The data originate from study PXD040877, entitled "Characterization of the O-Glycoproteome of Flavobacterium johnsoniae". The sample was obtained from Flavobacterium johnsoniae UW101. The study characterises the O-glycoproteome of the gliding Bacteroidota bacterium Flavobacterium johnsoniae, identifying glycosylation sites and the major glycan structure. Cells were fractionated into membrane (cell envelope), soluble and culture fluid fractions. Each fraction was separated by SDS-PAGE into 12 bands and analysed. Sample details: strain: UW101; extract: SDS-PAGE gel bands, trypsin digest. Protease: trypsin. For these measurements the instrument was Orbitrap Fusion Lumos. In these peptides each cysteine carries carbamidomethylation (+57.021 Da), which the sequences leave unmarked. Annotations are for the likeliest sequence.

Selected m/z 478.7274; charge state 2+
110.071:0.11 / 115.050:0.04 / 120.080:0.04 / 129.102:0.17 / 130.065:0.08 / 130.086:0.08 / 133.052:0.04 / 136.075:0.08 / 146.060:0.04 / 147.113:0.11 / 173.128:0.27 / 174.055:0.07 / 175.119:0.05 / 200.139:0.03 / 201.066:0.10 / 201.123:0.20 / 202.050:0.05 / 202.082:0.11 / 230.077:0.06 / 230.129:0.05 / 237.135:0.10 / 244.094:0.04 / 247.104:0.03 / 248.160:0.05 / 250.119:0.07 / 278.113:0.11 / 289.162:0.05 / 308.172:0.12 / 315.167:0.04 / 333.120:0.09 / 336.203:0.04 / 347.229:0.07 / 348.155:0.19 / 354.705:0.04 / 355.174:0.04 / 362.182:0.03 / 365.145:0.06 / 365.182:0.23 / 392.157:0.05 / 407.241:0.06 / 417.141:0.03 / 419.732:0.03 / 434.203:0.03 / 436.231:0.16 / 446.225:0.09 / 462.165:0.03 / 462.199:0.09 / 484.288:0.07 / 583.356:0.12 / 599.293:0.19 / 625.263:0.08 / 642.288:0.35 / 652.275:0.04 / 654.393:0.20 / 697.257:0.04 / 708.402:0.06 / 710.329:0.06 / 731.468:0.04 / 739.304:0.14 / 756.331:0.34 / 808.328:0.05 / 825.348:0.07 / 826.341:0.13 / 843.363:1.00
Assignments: y1 147.113; y2 365.182; y4 642.288; y5 756.331; y6 843.363; b2 201.123; b3 315.167; y1-H2O 129.102; y1-NH3 130.086; y2-NH3 348.155; y3-NH3 462.199; y4-NH3 625.263; y5-NH3 739.304; y6-H2O 825.348; y6-NH3 826.341; a2 173.128; internal-SN 202.082; internal-NY-CO 250.119; internal-NY 278.113; internal-NW(diox) 333.120; internal-SNY 365.145; internal-NYN 392.157; immonium Y 136.075
Peptide: ISNYNW(diox)K (0.90)
Elemental formula: C43H61N11O14
Mass error: +0.3 ppm
Explained intensity: 60%
Source protein: YD repeat protein (Fjoh_0606, A5FMC0)
Protein's organism: Flavobacterium johnsoniae
Order taken from the database: Y4-N5